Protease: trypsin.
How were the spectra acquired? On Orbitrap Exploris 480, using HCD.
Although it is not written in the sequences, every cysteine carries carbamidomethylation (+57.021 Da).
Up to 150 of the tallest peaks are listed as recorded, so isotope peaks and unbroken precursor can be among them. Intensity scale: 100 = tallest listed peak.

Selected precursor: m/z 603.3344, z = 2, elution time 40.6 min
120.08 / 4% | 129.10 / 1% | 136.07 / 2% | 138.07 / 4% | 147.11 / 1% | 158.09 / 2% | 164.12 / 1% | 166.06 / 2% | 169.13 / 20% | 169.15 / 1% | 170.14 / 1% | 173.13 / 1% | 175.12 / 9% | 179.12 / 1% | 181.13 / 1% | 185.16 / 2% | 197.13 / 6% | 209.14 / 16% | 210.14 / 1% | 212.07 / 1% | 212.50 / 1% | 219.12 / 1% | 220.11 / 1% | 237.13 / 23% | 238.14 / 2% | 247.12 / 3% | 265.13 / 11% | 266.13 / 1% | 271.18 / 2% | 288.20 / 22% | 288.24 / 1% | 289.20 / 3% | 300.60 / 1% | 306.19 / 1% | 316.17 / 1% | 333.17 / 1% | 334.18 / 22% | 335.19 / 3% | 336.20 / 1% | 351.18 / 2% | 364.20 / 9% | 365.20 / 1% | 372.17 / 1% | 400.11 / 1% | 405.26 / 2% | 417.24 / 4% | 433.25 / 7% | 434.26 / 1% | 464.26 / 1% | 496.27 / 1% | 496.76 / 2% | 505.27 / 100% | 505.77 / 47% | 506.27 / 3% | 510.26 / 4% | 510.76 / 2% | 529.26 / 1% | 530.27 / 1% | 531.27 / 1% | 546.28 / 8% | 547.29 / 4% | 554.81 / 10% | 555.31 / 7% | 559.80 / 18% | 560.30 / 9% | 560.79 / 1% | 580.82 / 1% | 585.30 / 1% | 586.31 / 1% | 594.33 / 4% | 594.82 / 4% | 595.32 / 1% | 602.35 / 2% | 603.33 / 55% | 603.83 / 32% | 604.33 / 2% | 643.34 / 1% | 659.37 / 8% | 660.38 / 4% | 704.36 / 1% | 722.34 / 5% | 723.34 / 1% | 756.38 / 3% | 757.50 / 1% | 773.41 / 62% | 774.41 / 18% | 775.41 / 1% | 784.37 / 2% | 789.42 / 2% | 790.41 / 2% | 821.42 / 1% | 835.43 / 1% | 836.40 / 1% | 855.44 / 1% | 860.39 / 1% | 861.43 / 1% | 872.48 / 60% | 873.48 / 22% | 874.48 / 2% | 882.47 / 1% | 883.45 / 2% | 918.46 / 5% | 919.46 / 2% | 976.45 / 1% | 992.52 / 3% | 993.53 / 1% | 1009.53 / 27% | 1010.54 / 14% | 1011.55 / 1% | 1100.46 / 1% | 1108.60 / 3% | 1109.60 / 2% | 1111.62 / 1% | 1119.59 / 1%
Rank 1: PVHVNIEEIR (0.99)
Modified residues: none; Theoretical neutral mass: 1204.6564 Da; Precursor error: -1.8 ppm; Intensity explained: 84%; Cleavages seen: 9 of 9; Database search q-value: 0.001; Measured neutral mass: 1204.654 Da; Specificity: one end was not made by the enzyme; Residues whose order the peaks leave open: none
Assigned peaks: y1-NH3 158.09, a2 169.13, a2 iso1 170.14, y1 175.12, b2-H2O 179.12, b2 197.13, int(VH-CO) 209.14, int(VH-CO) iso1 210.14, int(VH) 237.13, int(VH) iso1 238.14, y2-NH3 271.18, y2 288.20, y2 iso1 289.20, a3 306.19, b3-H2O 316.17, b3 334.18, b3 iso1 335.19, int(VHV) 336.20, int(HVN) 351.18, int(IEE) 372.17, a4 405.26, y3 417.24, b4 433.25, b4 iso1 434.26, int(HVNI) 464.26, y8-H2O++ 496.27, y8-NH3++ 496.76, y8++ 505.27, y8++ iso1 505.77, y8++ iso2 506.27, y4-NH3 529.26, b5-NH3 530.27, y4 546.28, b5 547.29, y9++ 554.81, y9++ iso1 555.31, precursor-H2O++ 594.33, precursor-NH3++ 594.82, precursor++ 603.33, precursor++ iso1 603.83, y5 659.37, y5 iso1 660.38, y6-NH3 756.38, y6 773.41, y6 iso1 774.41, y6 iso2 775.41, b7 789.42, y7 872.48, y7 iso1 873.48, y7 iso2 874.48, b8 918.46, b8 iso1 919.46, y8 1009.53, y8 iso1 1010.54, y8 iso2 1011.55, y9 1108.60, y9 iso1 1109.60